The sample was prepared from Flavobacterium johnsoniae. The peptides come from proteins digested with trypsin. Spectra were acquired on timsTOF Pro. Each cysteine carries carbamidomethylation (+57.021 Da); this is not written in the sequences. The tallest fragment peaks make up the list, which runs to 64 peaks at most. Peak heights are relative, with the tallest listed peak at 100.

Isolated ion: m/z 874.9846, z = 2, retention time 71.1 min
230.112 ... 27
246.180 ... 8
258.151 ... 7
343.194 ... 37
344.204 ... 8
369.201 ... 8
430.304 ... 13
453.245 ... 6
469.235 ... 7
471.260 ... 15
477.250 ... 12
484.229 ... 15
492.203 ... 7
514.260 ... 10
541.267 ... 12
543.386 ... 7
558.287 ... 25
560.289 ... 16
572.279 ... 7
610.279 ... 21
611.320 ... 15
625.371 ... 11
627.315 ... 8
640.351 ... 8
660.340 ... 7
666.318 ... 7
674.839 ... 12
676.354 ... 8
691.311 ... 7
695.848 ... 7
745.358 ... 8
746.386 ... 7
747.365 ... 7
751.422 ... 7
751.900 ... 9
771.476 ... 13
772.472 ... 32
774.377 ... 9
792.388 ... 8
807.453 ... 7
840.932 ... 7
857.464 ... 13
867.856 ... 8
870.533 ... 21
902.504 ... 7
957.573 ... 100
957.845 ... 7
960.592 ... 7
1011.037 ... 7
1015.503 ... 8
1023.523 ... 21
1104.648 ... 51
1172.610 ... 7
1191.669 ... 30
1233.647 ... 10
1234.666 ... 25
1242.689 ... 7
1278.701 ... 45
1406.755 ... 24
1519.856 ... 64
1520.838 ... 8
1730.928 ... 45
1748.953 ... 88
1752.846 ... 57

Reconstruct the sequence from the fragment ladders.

At charge 2+, a precursor m/z of 874.9846 gives a neutral mass of 1747.955 Da.

y-ion ladder, read starting at the C-terminus, from H2O plus a proton (19.018):
y2 246.180: +227.162 = a gap that could be K + V
y4 430.304: +184.124 = a gap that could be A + L/I
y5 543.386: +113.082 = L/I
y7 771.476: +228.090 = a gap that could be M + P, or N + N
y8 870.533: +99.057 = V
y9 957.573: +87.040 = S
y10 1104.648: +147.075 = F
y11 1191.669: +87.021 = S
y12 1278.701: +87.032 = S
y13 1406.755: +128.054 = Q
y14 1519.856: +113.101 = L/I
Spacing between the final y ion and MH+: 229.11 = a gap that could be Q + T

Here is the b series, read from the N-terminus and starting from a proton (1.007):
b2 230.112: +229.105 = a gap that could be Q + T
b3 343.194: +113.082 = L/I
b4 471.260: +128.066 = Q
b5 558.287: +87.027 = S
b7 792.388: +234.101 = a gap that could be A + Y, or F + S, or H + P

The steps fix [229.105 Da]LQSSFSV[228.090 Da]L[184.124 Da][227.162 Da], where a mass stands for residues that they leave open. Read L as L or I.

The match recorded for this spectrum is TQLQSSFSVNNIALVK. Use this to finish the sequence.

229.105: TQ, 229.106 by calculation
228.090: NN, 228.086 by calculation
184.124: AL, 184.121 by calculation
227.162: VK, 227.163 by calculation
The peptide's calculated mass is 1747.947 Da.

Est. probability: 99%
Peak assignments: b2 = 230.11, y2 = 246.18, b3 = 343.19, y4 = 430.30, b4-H2O = 453.25, b4 = 471.26, b5-NH3 = 541.27, y5 = 543.39, b5 = 558.29, b6-H2O = 627.32, y14-H2O^2 = 751.42, y14-NH3^2 = 751.90, y7 = 771.48, b7-H2O = 774.38, b7 = 792.39, y8 = 870.53, y9 = 957.57, y10 = 1104.65, y11 = 1191.67, y12 = 1278.70, y13 = 1406.76, y14 = 1519.86, parent = 1748.95